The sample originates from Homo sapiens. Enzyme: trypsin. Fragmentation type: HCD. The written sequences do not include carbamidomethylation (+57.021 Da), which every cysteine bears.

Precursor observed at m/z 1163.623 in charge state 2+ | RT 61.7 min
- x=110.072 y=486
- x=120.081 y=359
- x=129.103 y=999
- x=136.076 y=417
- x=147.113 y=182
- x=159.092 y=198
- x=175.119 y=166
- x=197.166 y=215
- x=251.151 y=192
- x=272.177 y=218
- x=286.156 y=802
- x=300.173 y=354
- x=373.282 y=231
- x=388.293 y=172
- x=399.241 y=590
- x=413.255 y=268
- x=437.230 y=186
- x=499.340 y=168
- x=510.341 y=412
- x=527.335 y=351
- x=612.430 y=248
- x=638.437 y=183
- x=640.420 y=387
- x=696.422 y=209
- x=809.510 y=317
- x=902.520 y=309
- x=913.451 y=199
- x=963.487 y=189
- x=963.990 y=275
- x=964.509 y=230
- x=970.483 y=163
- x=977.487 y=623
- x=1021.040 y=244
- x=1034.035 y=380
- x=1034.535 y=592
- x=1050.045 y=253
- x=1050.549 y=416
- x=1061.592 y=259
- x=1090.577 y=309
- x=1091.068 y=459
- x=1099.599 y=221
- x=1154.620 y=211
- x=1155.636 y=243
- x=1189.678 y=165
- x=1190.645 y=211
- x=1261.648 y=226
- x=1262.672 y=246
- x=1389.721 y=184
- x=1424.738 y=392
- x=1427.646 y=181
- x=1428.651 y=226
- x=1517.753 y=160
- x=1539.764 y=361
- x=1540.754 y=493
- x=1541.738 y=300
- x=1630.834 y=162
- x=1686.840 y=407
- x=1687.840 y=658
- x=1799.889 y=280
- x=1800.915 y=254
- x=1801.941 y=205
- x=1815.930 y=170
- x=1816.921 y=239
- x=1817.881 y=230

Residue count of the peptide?
Residue count: 18.

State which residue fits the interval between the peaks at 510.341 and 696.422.
Measured gap 186.081 versus residue mass 186.079: a match to tryptophan (W).

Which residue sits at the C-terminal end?
Lysine [K].

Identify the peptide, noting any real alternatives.
KVWLLFDYAEHDLWHIIK
Match probability: 0.99

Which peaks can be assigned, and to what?
110.072 (imm H); 120.081 (imm F); 129.103 (y1-H2O); 136.076 (imm Y); 147.113 (y1); 159.092 (imm W); 251.151 (internal HI); 272.177 (internal WL-CO); 286.156 (internal VW); 300.173 (internal WL); 373.282 (y3); 399.241 (internal VWL); 413.255 (internal WLL); 437.230 (internal LWH); 499.340 (a4); 510.341 (y4); 527.335 (b4); 640.420 (b5); 696.422 (y5); 809.510 (y6); 902.520 (b7); 977.487 (b15^2); 1034.035 (b16^2); 1034.535 (b16^2 13C); 1050.045 (y16^2); 1050.549 (y16^2 13C); 1061.592 (y8); 1090.577 (b17^2); 1091.068 (y17-NH3^2); 1154.620 (prec-H2O^2); 1190.645 (y9); 1424.738 (y11); 1517.753 (b12); 1539.764 (y12); 1630.834 (b13); 1686.840 (y13); 1687.840 (y13 13C); 1816.921 (b14)

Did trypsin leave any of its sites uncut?
missed=1; after K1.